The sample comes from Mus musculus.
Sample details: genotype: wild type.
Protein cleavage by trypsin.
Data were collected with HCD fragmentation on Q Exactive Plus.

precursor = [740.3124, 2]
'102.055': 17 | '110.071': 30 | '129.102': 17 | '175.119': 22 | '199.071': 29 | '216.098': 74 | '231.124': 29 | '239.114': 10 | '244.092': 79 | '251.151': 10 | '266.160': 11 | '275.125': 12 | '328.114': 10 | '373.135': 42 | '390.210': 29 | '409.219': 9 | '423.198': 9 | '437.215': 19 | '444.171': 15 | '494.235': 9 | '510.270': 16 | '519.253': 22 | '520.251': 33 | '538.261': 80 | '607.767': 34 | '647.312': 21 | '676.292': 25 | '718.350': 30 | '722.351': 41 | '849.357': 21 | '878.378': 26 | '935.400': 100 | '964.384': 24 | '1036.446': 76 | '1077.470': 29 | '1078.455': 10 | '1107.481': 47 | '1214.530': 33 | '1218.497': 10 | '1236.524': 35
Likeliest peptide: [+57.0215]-GEEATGC[+57.0215]AQESQR - 70%
Observed mass: 1478.610 Da
Fragment assignments:
175.119  y1
390.210  y3
519.253  y4
647.312  y5
718.350  y6
878.378  y7
935.400  y8
1036.446  y9
1107.481  y10
1236.524  y11
244.092  b2
373.135  b3
444.171  b4
216.098  a2
102.055  immonium E